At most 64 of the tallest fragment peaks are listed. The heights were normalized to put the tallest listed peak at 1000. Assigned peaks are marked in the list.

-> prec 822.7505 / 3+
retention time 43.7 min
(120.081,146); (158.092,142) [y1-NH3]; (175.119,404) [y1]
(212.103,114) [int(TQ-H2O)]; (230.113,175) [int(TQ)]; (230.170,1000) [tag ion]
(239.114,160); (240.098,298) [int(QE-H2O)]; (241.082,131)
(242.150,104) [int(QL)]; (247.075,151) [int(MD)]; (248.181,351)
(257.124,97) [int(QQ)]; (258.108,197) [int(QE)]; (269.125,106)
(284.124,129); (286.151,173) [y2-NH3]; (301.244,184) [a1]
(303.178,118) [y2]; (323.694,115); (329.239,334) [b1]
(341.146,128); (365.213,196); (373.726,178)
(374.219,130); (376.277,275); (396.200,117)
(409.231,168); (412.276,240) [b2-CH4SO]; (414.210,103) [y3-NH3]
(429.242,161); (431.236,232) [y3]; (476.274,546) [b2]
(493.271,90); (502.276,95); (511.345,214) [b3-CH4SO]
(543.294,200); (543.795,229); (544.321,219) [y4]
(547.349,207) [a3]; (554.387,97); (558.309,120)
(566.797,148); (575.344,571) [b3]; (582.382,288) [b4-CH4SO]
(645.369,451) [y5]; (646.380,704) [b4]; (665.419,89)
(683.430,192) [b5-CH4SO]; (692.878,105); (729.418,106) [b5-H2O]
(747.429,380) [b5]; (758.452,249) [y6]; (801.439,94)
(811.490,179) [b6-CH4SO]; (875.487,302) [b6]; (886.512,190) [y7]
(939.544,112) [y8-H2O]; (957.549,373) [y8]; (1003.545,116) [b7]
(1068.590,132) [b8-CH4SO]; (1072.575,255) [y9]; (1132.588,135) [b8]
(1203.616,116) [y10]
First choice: (+229.16)-VM(+15.99)VATQQEMMDAQLTLQQR 99%
Calculated monoisotopic mass: 2465.2279 Da
Precursor error: +0.7 ppm
Matched intensity: 73%
Cleavages seen: 18 of 18
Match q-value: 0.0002
From protein: NADH dehydrogenase [ubiquinone] 1 beta subcomplex subunit 7 (Ndufb7, D3ZLT1)
Residues: 38-56
Organism: Rattus norvegicus
Precursor neutral mass: 2465.230 Da

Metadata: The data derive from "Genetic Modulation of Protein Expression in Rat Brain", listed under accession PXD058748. The sample analysed here came from Rattus norvegicus. Sample conditions: material: whole brain. Enzyme used for proteolysis: trypsin. Acquisition details: instrument Orbitrap Fusion, fragmentation HCD.